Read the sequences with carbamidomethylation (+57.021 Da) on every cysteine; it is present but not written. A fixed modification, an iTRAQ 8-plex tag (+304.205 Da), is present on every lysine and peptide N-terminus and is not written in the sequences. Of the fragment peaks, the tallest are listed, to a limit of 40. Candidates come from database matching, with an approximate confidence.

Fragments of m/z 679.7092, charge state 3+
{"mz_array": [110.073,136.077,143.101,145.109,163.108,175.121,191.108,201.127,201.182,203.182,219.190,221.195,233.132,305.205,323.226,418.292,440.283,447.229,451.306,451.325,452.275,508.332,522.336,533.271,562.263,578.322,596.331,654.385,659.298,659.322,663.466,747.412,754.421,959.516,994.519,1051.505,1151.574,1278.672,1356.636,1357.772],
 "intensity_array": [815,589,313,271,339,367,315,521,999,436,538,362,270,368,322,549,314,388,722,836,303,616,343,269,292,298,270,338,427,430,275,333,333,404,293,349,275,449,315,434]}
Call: FGSWPDGVHSLVK, 0.99
Chemical formula: C81[13C]14H145N23[15N]2O24
Monoisotopic mass: 2036.1305 Da
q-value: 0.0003
Residues whose order the peaks leave open: G2-S3, W4-D6, V8-S10, L11-V12
Peaks accounted for: 110.073 is immonium H; 451.325 is y1; 452.275 is b1; 522.336 is y7(2+); 578.322 is b3-H2O; 596.331 is b3; 663.466 is y3; 1051.505 is b7; 1356.636 is b10-H2O

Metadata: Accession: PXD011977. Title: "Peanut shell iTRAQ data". The sample under study is from Arachis hypogaea. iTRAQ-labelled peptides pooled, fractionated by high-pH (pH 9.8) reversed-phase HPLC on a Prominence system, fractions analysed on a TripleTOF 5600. Recorded for this sample: run type: fraction series; material: shell; extract: high-pH reversed-phase peptide fraction; itraq channels: mixed treatment conditions. Proteolytic enzyme: trypsin. MS instrument: TripleTOF 5600.